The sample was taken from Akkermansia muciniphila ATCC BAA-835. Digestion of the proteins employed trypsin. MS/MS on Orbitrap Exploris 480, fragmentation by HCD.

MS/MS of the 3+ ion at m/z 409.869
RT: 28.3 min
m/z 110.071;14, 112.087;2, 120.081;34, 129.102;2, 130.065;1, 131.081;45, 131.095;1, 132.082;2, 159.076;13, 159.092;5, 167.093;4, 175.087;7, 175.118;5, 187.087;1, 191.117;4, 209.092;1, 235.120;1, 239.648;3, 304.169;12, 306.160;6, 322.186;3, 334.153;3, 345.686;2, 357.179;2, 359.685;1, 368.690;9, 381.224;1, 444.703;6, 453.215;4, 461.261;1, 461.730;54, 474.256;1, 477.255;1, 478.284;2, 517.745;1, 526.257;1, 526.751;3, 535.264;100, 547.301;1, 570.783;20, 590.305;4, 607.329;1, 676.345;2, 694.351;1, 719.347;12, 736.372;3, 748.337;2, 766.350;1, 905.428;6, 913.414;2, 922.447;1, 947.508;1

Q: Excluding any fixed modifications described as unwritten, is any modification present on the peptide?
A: No, none.

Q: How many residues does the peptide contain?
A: 9 residues in total.

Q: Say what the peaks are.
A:
- imm. R-NH3, 112.09
- imm. F, 120.08
- a2, 131.08
- b2, 159.08
- imm. W, 159.09
- y1, 175.12
- y3 2+, 239.65
- y4 2+, 304.17
- internal FW-CO, 306.16
- y2, 322.19
- internal FW, 334.15
- y7 3+, 357.18
- y5-H2O 2+, 359.69
- y5 2+, 368.69
- b7-H2O 2+, 444.70
- y6-NH3 2+, 453.22
- y3-NH3, 461.26
- y6 2+, 461.73
- y3, 478.28
- y7-H2O 2+, 526.26
- y7-NH3 2+, 526.75
- y7 2+, 535.26
- y8 2+, 570.78
- y4-NH3, 590.31
- y4, 607.33
- y5-NH3, 719.35
- y5, 736.37
- y6-NH3, 905.43
- y6, 922.45

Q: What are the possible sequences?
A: SAFWEERFR (confidence 0.99)